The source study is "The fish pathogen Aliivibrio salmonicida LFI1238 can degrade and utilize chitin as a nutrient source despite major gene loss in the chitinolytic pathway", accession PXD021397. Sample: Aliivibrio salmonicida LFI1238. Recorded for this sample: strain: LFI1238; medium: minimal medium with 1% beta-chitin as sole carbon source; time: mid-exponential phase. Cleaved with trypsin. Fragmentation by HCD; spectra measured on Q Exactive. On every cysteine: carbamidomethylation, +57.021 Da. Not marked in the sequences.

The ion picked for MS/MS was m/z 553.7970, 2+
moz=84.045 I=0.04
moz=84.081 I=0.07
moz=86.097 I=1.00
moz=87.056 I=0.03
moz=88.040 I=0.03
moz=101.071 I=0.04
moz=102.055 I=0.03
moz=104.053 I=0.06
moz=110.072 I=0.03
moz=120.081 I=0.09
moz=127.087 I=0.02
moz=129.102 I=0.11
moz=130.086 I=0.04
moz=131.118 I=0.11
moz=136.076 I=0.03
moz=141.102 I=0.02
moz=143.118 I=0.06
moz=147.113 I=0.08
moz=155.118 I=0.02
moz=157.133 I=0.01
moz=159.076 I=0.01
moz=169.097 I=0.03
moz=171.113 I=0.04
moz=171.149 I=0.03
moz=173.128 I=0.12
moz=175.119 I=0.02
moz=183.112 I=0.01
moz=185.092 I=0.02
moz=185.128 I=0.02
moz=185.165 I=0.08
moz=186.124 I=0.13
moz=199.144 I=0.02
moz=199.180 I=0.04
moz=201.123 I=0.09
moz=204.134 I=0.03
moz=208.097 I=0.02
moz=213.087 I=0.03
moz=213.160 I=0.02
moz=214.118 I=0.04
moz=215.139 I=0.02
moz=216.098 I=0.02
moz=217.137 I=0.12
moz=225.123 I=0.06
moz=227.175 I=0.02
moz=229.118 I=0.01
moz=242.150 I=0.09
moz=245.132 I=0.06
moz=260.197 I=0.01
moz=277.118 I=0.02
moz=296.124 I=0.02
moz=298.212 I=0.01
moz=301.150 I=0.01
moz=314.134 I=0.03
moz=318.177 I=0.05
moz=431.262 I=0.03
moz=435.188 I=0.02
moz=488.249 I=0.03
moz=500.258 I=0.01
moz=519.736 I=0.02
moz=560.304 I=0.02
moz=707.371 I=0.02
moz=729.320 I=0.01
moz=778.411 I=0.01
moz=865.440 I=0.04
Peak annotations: 147.113 y1; 204.134 y2; 318.177 y3; 431.262 y4; 560.304 y5; 707.371 y6; 778.411 y7; 865.440 y8; 242.150 b2; 129.102 y1-H2O; 130.086 y1-NH3; 186.124 y2-H2O; 301.150 y3-NH3; 488.249 y9-H2O++; 225.123 b2-NH3; 159.076 int SA; 216.098 int QS; 277.118 int FE; 435.188 int SAFE; 84.045 immonium E-H2O; 84.081 immonium K-NH3; 86.097 immonium L/I; 87.056 immonium N; 101.071 immonium Q; 102.055 immonium E; 120.081 immonium F
Sequences that fit: {"IQSAFELNGK": "99%"}
Calculated monoisotopic mass: 1105.5768 Da; Precursor mass error: +2.4 ppm; Explained intensity: 61%; Bonds covered: 8 of 9; Organism: Aliivibrio salmonicida; Observed mass: 1105.579 Da; Order not fixed by the main ion series: I1-Q2